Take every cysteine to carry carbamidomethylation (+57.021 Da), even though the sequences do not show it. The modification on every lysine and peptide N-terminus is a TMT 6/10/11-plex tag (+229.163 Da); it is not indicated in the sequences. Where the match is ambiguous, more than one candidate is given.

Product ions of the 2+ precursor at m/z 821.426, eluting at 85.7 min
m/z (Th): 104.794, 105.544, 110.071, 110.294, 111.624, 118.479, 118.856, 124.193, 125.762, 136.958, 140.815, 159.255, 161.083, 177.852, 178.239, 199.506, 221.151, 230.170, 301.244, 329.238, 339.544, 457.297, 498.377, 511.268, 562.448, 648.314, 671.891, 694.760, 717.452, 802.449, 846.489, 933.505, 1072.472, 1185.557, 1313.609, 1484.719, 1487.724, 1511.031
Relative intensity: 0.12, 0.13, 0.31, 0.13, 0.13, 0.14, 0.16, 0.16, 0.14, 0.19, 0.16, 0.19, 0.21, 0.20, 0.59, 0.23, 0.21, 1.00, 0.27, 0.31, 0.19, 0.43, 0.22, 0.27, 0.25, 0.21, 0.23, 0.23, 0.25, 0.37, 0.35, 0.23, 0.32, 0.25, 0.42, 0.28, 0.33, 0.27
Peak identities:
* 1072.472 = y8
* 1185.557 = y9
* 1313.609 = y10
* 329.238 = b1
* 457.297 = b2
* 717.452 = b4
* 846.489 = b5
* 648.314 = y10-H2O++
* 301.244 = a1
* 230.170 = intact tag
Matches:
- VQIFEYNENTR, probability 99%
Modifications: only the fixed ones
Molecular formula: C70[13C]4H113N18[15N]O23
Monoisotopic mass: 1640.8361 Da
Intensity explained: 38%
Cleavages seen: 5 of 10
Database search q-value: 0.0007
Taxon: Felis catus
Residues whose order the peaks leave open: Y6-R11

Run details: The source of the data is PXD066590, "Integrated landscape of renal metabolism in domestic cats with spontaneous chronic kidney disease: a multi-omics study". The biological material was derived from Felis catus. Sample conditions: material: kidney medulla. The proteins were cleaved with trypsin. For these measurements the instrument was Orbitrap Fusion Lumos.